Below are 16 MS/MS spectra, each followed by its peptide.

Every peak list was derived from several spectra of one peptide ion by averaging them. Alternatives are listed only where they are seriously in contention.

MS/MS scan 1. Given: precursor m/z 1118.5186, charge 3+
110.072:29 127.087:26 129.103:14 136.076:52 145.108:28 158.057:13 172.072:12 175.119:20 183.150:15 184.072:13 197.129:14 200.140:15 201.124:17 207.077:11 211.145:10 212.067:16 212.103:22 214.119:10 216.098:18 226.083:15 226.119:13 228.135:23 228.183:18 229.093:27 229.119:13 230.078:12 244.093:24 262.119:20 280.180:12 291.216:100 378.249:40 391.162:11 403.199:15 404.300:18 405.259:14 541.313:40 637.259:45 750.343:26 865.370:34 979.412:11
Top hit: (+144.10)-C(+39.99)WYLDNNNFDIFNEINNSANNIYSK(+144.10)
ID confidence: very likely
Assignments:
291.216: y1
136.076: Y immonium
637.259: b3
541.313: y3
378.249: y2
865.370: b5
145.108: whole tag
750.343: b4
391.162: int. FNE
979.412: b6

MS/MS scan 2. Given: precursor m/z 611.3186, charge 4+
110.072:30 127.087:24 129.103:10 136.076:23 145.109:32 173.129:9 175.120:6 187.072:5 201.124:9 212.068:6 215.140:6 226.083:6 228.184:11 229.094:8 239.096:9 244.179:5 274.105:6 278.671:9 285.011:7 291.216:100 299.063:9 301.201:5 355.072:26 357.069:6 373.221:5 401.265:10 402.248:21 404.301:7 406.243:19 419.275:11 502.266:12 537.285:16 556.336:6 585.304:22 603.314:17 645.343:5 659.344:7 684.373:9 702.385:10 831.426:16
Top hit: (+144.10)-FTENFK(+144.10)DFLNNNNHQK(+144.10)
ID confidence: very likely
Molecular formula: C101[13C]9H164N29[15N]3O31
Assignments:
291.216: y1
145.109: whole tag
110.072: H immonium
402.248: y2-NH3
419.275: y2
401.265: y2-H2O
278.671: y3^2
659.344: b8^2
556.336: y3

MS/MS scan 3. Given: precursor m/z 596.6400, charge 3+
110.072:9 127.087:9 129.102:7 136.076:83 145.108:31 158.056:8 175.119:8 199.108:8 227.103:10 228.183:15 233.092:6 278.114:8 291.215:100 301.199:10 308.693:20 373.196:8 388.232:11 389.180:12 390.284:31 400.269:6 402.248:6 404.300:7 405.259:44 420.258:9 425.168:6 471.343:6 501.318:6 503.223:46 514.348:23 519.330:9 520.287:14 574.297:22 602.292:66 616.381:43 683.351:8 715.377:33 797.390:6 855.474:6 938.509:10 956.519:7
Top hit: (+144.10)-EDNVLIYNYDNK(+144.10)
ID confidence: near certain
Molecular formula: C74[13C]6H122N18[15N]2O26
Assignments:
291.215: y1
136.076: Y immonium
602.292: b4
503.223: b3
405.259: y2
715.377: b5
145.108: whole tag
574.297: a4
520.287: y3
389.180: b2
388.232: y2-NH3
683.351: y4
278.114: int. YN
797.390: y5

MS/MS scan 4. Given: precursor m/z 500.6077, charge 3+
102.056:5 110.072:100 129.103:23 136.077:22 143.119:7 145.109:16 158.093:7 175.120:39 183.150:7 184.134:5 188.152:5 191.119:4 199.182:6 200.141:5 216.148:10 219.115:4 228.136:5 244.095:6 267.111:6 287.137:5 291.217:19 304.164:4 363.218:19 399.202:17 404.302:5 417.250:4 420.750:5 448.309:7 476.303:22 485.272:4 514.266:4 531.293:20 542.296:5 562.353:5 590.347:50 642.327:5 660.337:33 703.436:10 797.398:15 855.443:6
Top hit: (+144.10)-AFLNIHENIER
ID confidence: near certain
Molecular formula: C64[13C]3H106N19[15N]O19
Assignments:
110.072: H immonium
590.347: b4
175.120: y1
660.337: y5
476.303: b3
531.293: y4
363.218: b2
399.202: y6^2
145.109: whole tag
797.398: y6
216.148: b1
703.436: b5
448.309: a3
158.093: y1-NH3
267.111: int. HE
244.095: int. EN
200.141: int. LN-CO
642.327: y5-H2O
562.353: a4
102.056: E immonium
287.137: y2-NH3
420.750: b6^2
188.152: a1
228.136: int. LN
542.296: b8^2
514.266: y4-NH3
417.250: y3
304.164: y2
485.272: b7^2

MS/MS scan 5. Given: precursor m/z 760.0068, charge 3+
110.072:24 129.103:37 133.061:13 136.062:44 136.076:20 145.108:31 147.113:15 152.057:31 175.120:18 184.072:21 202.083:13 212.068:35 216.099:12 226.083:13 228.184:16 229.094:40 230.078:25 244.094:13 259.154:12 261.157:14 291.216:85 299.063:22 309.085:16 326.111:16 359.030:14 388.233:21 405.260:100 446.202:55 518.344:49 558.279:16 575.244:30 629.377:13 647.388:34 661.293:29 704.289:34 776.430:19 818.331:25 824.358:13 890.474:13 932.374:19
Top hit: (+144.10)-EGDEENNNNNNNEEINK(+144.10)
ID confidence: near certain
Molecular formula: C83[13C]6H140N28[15N]2O40
Assignments:
405.260: y2
291.216: y1
446.202: b3
518.344: y3
229.094: int. NN
704.289: b5
647.388: y4
145.108: whole tag
575.244: b4
818.331: b6
388.233: y2-NH3
776.430: y5
932.374: b7
890.474: y6
244.094: int. EN
629.377: y4-H2O
226.083: int. EN-H2O
216.099: int. EN-CO

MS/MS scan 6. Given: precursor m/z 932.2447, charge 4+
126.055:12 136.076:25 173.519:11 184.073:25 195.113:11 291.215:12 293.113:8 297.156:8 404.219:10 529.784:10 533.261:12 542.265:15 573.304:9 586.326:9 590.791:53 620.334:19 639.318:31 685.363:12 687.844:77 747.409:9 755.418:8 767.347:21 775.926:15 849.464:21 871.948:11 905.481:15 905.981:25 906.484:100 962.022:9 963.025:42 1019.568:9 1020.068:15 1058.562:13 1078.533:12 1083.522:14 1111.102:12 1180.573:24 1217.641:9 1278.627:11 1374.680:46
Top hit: (+144.10)-ASWYDLSK(+144.10)PTLFNILNSLPPPPWDENGPLR
ID confidence: very likely
Molecular formula: C169[13C]6H261N41[15N]2O47
Assignments:
906.484: b13^2
687.844: y12^2
590.791: y10^2
1374.680: y12
963.025: b14^2
639.318: y11^2
136.076: Y immonium
1180.573: y10
849.464: b12^2
767.347: b5
620.334: b8^2
542.265: y9^2
1020.068: b15^2 iso1
775.926: b11^2
1083.522: y9
685.363: y6
533.261: y9-H2O^2
1111.102: b17-H2O^2
195.113: int. PP
573.304: int. PTLFN
1019.568: b15^2

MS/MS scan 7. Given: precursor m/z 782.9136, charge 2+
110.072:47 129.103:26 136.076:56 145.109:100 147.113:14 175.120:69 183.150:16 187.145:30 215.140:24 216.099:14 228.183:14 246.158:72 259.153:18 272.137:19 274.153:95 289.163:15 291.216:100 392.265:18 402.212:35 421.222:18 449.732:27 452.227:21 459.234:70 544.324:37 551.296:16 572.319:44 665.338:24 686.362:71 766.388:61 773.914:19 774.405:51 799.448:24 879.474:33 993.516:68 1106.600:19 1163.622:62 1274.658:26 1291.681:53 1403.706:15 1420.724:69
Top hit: (+144.10)-EQGLNITNVYNR
ID confidence: near certain
Molecular formula: C64[13C]3H109N20[15N]O22
Assignments:
145.109: whole tag
274.153: b1
246.158: a1
686.362: b5
459.234: b3
175.120: y1
993.516: y8
1163.622: y10
766.388: y6
136.076: Y immonium
1291.681: y11
774.405: precursor-NH3^2
572.319: b4
544.324: a4
402.212: b2
879.474: y7
187.145: int. IT-CO
1274.658: y11-NH3
665.338: y5
215.140: int. IT
799.448: b6
452.227: y3
773.914: precursor-H2O^2
1106.600: y9
272.137: y2-NH3
551.296: y4
289.163: y2
216.099: int. TN

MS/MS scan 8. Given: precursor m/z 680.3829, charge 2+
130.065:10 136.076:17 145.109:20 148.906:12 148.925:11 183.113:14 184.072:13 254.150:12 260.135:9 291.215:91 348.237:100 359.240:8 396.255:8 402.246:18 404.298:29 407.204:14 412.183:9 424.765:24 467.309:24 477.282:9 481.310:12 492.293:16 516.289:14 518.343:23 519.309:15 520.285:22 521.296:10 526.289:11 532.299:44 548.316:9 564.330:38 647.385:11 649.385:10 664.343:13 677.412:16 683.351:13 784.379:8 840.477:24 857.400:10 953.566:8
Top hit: (+144.10)-DFLYIC(+57.02)LK(+144.10)
ID confidence: near certain
Molecular formula: C59[13C]6H102N12[15N]2O15S
Assignments:
291.215: y1
564.330: y3
404.298: y2
840.477: y5
520.285: b3
145.109: whole tag
136.076: Y immonium
677.412: y4
492.293: a3
407.204: b2
683.351: b4
521.296: b3 iso1
260.135: b1
477.282: y6^2
953.566: y6

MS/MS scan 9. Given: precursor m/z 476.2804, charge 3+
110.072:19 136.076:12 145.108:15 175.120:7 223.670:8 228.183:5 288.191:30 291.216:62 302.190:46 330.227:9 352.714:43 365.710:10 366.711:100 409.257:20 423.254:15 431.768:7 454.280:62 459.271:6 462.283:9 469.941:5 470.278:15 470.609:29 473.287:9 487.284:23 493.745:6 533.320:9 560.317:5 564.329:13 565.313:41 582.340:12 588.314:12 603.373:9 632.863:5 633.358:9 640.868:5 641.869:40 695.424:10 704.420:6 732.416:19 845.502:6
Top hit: (+144.10)-GK(+144.10)EEIQYK(+144.10)
ID confidence: near certain
Molecular formula: C56[13C]9H107N14[15N]3O18
Assignments:
366.711: b4^2
454.280: y2
291.216: y1
302.190: b3^2
565.313: y3-NH3
470.609: precursor-NH3^3
487.284: b6^2
732.416: b4
470.278: precursor-H2O^3
145.108: whole tag
423.254: b5^2
564.329: y3-H2O
136.076: Y immonium
582.340: y3
695.424: y4
603.373: b3
845.502: b5
704.420: a4

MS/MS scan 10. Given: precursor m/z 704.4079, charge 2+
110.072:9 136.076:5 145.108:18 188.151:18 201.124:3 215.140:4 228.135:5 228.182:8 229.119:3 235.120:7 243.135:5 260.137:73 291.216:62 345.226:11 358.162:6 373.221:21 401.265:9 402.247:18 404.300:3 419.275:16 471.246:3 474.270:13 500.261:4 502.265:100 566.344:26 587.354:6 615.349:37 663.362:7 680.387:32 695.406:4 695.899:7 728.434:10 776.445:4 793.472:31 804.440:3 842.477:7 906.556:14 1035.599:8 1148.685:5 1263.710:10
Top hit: (+144.10)-DIEILNFQK(+144.10)
ID confidence: near certain
Molecular formula: C59[13C]6H106N14[15N]2O18
Assignments:
502.265: b3
260.137: b1
291.216: y1
615.349: b4
680.387: y4
793.472: y5
566.344: y3
373.221: b2
402.247: y2-NH3
145.108: whole tag
419.275: y2
906.556: y6
474.270: a3
345.226: a2
728.434: b5
401.265: y2-H2O
1035.599: y7
663.362: y4-NH3
842.477: b6
695.899: precursor-NH3^2
587.354: a4
228.135: int. LN
243.135: int. IE
1148.685: y8
215.140: int. IE-CO
776.445: y5-NH3
695.406: precursor-H2O^2

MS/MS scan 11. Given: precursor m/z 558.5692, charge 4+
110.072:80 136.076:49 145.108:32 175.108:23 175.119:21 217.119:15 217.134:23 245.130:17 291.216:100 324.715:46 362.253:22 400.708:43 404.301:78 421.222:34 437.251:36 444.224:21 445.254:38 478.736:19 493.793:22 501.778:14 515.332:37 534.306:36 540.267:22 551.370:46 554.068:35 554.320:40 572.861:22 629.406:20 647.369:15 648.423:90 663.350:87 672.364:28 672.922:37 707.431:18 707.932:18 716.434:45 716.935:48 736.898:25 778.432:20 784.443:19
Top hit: (+144.10)-FELEHSSISK(+144.10)HPFLK(+144.10)
ID confidence: near certain
Molecular formula: C96[13C]9H163N24[15N]3O26
Assignments:
291.216: y1
648.423: y4
663.350: b4
110.072: H immonium
404.301: y2
716.935: y10^2 iso1
324.715: y4^2
551.370: y3
716.434: y10^2
400.708: b5^2
554.320: precursor-NH3^4
672.922: y9^2
534.306: b3
554.068: precursor-H2O^4
421.222: b2
145.108: whole tag
217.134: int. PF-CO
572.861: y7^2
444.224: b6^2
629.406: y8^2
478.736: b7-H2O^2
707.932: y10-H2O^2 iso1
707.431: y10-H2O^2
245.130: int. PF
647.369: y14^3

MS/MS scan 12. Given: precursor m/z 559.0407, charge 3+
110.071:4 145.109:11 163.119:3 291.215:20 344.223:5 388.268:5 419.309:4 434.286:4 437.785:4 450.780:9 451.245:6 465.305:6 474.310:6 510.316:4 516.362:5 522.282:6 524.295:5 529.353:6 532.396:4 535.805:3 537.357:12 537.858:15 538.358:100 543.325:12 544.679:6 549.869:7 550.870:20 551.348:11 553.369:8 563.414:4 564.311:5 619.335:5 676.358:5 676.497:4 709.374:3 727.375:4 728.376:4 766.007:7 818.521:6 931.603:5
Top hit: (+144.10)-GK(+144.10)VNVNVLK(+144.10)K(+144.10)
ID confidence: near certain
Molecular formula: C65[13C]12H139N19[15N]4O17
Assignments:
291.215: y1
145.109: whole tag
450.780: b6^2
553.369: precursor-NH3^3
344.223: b4^2
676.497: y3
563.414: y2

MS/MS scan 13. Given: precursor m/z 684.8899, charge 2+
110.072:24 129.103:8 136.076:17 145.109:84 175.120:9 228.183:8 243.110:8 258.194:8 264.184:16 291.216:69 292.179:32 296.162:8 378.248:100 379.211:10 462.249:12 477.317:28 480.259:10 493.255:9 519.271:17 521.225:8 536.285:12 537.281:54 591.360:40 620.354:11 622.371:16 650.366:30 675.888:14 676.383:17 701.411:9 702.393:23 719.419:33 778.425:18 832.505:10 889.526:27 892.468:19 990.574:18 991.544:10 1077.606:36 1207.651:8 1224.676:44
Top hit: (+144.10)-FSTGIQNVSK(+144.10)
ID confidence: near certain
Molecular formula: C55[13C]6H101N15[15N]2O18
Assignments:
378.248: y2
145.109: whole tag
291.216: y1
537.281: b4
591.360: y4
1077.606: y9
719.419: y5
292.179: b1
650.366: b5
477.317: y3
889.526: y7
702.393: y5-NH3
892.468: b7
990.574: y8
778.425: b6
676.383: precursor-NH3^2
519.271: b4-H2O
264.184: a1
622.371: a5
675.888: precursor-H2O^2
462.249: b3-H2O
832.505: y6
379.211: b2
480.259: b3
991.544: b8
701.411: y5-H2O
243.110: int. QN

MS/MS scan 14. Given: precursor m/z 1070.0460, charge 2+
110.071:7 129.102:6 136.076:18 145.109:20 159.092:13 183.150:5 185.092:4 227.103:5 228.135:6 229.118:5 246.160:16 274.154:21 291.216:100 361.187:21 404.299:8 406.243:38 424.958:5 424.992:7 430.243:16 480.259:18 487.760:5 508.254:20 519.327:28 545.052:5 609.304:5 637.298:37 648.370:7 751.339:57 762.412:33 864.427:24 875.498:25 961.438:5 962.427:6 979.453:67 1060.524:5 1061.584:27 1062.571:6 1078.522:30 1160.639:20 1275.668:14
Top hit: (+144.10)-ESFENLDVWINEIDK(+144.10)
ID confidence: near certain
Molecular formula: C91[13C]6H147N21[15N]2O31
Assignments:
291.216: y1
979.453: b7
751.339: b5
406.243: y2
637.298: b4
762.412: y5
1078.522: b8
519.327: y3
1061.584: y7
875.498: y6
864.427: b6
361.187: b2
274.154: b1
1160.639: y8
508.254: b3
145.109: whole tag
480.259: a3
246.160: a1
1275.668: y9
159.092: W immonium
648.370: y4
962.427: b7-NH3
228.135: int. NL
1062.571: y7 iso1
609.304: a4
961.438: b7-H2O
229.118: int. LD

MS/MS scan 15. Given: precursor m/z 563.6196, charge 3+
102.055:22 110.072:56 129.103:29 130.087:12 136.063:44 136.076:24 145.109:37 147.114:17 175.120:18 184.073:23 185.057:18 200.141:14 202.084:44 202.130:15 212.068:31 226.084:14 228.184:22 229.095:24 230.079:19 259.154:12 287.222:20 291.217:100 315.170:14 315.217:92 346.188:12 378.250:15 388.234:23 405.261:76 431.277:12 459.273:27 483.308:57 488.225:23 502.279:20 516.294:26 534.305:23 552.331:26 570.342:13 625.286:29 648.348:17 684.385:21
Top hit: (+144.10)-GLPASNENNNENK(+144.10)
ID confidence: near certain
Molecular formula: C63[13C]6H113N21[15N]2O26
Assignments:
291.217: y1
315.217: b2
405.261: y2
483.308: b4
202.084: int. SN
145.109: whole tag
516.294: y3-H2O
552.331: b5-H2O
229.095: int. NN
388.234: y2-NH3
534.305: y3
184.073: int. SN-H2O
102.055: E immonium
684.385: b6
287.222: a2
648.348: y4
202.130: b1
570.342: b5

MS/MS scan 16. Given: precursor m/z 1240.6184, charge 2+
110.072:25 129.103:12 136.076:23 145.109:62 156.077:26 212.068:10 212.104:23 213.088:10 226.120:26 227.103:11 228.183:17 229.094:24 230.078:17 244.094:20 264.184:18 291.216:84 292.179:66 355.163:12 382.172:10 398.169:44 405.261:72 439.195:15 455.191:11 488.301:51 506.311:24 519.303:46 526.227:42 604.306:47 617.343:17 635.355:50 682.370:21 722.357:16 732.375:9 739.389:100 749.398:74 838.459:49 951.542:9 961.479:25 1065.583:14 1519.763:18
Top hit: (+144.10)-FLTENPDPNNENIVGYNNK(+144.10)
ID confidence: near certain
Molecular formula: C103[13C]6H166N28[15N]2O36
Assignments:
739.389: y5
291.216: y1
749.398: b5
405.261: b2
292.179: b1
145.109: whole tag
488.301: b3-H2O
635.355: b4
838.459: y6
519.303: y3
961.479: b7
229.094: int. NN
506.311: b3
212.104: int. NP
136.076: Y immonium
682.370: y4
244.094: int. EN
264.184: a1
1519.763: y12
617.343: b4-H2O
722.357: y5-NH3
1065.583: y8
455.191: int. PNNE
213.088: int. PD
732.375: b5-NH3
951.542: y7

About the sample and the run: Organism(s): Plasmodium falciparum. The fragments were produced by HCD.